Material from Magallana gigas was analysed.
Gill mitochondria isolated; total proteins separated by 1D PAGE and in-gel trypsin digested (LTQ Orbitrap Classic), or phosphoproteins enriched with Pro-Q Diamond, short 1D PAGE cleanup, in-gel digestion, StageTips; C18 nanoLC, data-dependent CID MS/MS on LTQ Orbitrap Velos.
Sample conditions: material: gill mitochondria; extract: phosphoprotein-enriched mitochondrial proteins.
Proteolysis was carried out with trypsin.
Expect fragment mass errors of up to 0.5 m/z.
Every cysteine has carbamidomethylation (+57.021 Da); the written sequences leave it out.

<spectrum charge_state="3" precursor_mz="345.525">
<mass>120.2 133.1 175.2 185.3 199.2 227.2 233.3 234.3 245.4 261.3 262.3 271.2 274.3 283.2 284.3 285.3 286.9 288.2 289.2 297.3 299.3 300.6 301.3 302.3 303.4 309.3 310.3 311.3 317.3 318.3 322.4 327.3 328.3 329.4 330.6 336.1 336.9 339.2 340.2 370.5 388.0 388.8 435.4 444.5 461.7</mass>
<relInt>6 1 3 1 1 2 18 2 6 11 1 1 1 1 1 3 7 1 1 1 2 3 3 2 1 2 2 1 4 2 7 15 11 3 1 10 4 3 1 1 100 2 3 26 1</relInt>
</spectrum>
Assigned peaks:
175.2	y1+
435.4	y3+
286.9	y4++
322.4	y5++
388.0	y6++
444.5	y7++
261.3	b2+
233.3	a2+
Top hit: FLMAHFLR
Confidence: 99%
Formula: C50H75N13O9S
Share of listed intensity explained: 62%
Bonds covered: 6 of 7
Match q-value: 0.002
Observed mass: 1033.553 Da
Residues whose order the peaks leave open: F6-L7